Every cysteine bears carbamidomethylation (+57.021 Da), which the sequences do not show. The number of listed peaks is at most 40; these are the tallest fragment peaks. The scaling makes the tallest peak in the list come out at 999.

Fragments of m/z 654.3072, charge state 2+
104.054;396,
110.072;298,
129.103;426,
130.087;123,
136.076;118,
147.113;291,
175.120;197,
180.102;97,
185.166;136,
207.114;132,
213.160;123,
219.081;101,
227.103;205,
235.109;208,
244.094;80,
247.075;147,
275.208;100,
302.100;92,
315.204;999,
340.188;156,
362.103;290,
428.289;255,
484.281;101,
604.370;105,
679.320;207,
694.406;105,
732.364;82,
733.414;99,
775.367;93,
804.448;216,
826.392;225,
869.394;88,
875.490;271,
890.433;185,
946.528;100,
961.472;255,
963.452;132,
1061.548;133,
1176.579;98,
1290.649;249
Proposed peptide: MDDAAAETDIKK
Confidence in the match: 0.90
Modifications: none
Molecular formula: C53H90N14O22S
Precursor error: -5.8 ppm
Share of listed intensity explained: 39%
Source protein: Oligopeptide-binding protein OppA (oppA2, A0ABY3YZP0)
Residues: 477-488
Species: Streptomyces rimosus
Observed mass: 1306.600 Da
Order taken from the database: T8-I10
Fragment assignments: 104.054 (immonium M); 129.103 (y1-H2O); 130.087 (y1-NH3); 147.113 (y1); 219.081 (a2); 247.075 (b2); 275.208 (y2); 302.100 (internal DDA); 362.103 (b3); 604.370 (y5); 733.414 (y6); 804.448 (y7); 875.490 (y8); 946.528 (y9); 1061.548 (y10); 1176.579 (y11)

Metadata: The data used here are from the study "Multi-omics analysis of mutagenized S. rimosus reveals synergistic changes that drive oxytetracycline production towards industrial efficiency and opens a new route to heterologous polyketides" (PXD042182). Organism: Streptomyces rimosus subsp. rimosus. Sample conditions: material: cells. Protease: trypsin. Spectra were acquired on Q Exactive HF. Fragment peaks have been charge-reduced to 1+ wherever their charge could be determined.